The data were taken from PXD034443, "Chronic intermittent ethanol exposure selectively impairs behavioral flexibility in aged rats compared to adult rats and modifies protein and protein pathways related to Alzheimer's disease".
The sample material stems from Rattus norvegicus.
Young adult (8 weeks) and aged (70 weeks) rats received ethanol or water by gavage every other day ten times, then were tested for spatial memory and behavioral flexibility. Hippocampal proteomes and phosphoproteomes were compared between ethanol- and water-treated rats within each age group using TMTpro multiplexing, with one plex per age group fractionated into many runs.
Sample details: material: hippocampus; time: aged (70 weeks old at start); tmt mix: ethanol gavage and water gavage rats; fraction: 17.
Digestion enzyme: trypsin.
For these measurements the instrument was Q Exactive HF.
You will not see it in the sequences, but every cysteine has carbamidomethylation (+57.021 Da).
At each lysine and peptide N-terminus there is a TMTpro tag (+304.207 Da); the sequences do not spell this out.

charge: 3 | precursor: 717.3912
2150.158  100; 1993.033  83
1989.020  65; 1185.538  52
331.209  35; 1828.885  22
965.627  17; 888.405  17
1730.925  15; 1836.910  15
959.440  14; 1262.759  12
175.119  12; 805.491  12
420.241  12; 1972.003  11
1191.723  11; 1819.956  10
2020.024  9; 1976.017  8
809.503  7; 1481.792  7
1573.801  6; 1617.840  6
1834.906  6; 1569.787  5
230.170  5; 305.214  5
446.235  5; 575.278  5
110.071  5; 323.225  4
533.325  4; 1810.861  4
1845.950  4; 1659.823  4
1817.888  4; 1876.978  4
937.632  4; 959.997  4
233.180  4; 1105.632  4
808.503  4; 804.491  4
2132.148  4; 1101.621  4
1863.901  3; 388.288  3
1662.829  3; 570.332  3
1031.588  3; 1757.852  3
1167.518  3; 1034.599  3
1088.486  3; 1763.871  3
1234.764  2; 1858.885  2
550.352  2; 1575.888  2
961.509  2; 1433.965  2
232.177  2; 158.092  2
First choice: DLKPEAPSEEDGVR
Reliability: almost certain
Modified residues: only the fixed ones; Formula: C80[13C]14H154N20[15N]4O32; Monoisotopic mass: 2149.1512 Da; Matched intensity: 50%; Backbone bonds with an ion: 11 of 13; Species: Rattus norvegicus; Observed mass: 2149.152 Da; Residues the ladder does not order: P7-E9
Assignments: 175.119 is y1 +R, 331.209 is y3 +GV, 446.235 is y4 +D, 575.278 is y5 +E, 888.405 is y8 +PSE, 959.440 is y9 +A, 1088.486 is y10 +E, 1185.538 is y11 +P, 1617.840 is y12 +K, 1730.925 is y13 +L, 420.241 is b1 +D, 533.325 is b2 +L, 965.627 is b3 +K, 1191.723 is b5 +PE, 1262.759 is b6 +A, 1575.888 is b9 +PSE, 1819.956 is b11 +ED, 1876.978 is b12 +G, 158.092 is y1-NH3, 1167.518 is y11-H2O, 937.632 is a3, 1234.764 is a6, 2150.158 is precursor, 305.214 is tag ion